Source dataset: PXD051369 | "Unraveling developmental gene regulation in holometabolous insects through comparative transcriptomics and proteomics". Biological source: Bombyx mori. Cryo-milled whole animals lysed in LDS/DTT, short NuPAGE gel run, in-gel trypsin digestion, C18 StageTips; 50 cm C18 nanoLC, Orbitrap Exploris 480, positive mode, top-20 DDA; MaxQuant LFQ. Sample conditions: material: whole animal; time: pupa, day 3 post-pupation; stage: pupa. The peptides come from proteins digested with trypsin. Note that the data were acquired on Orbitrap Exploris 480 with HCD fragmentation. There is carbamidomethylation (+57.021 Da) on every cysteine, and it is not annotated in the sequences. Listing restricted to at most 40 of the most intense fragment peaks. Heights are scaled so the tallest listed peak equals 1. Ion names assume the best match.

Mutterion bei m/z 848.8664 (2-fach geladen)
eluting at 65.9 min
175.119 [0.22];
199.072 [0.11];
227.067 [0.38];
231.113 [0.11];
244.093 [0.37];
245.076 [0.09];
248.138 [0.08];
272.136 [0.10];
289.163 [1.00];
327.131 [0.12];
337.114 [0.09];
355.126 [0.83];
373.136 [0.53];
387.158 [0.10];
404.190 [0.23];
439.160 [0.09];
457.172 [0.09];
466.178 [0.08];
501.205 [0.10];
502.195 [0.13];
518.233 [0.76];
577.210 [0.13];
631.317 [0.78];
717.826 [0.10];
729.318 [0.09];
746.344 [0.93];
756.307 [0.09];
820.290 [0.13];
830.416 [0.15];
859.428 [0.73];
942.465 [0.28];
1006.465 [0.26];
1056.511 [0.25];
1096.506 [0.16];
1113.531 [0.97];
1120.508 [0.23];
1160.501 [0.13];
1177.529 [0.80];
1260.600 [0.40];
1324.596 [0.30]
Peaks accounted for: 175.119 -> y1 +R, 289.163 -> y2 +N, 404.190 -> y3 +D, 518.233 -> y4 +N, 631.317 -> y5 +I, 746.344 -> y6 +D, 859.428 -> y7 +L, 1006.465 -> y8 +M(ox), 1120.508 -> y9 +N, 1177.529 -> y10 +G, 1324.596 -> y11 +F, 245.076 -> b2 +ED, 373.136 -> b3 +Q, 272.136 -> y2-NH3, 501.205 -> y4-NH3, 729.318 -> y6-NH3, 942.465 -> y8-CH4SO, 1056.511 -> y9-CH4SO, 1113.531 -> y10-CH4SO, 1160.501 -> y10-NH3, 1260.600 -> y11-CH4SO, 717.826 -> y12-H2O++, 227.067 -> b2-H2O, 355.126 -> b3-H2O, 502.195 -> b4-H2O, 820.290 -> b7-H2O, 244.093 -> internal-DQ, 466.178 -> internal-FGNM(ox)
Best match: EDQFGNM(ox)LDINDNR
Probability: 99%
PTMs: oxidation on M7
Monoisotopic mass: 1695.7159 Da
Bond coverage: 12 of 13
Source protein: Uncharacterized protein (A0A8R2AQY1)
Position in protein: 531-544
Taxon: Bombyx mori
Neutral mass: 1695.718 Da
Order not shown by the fragments: E1-D2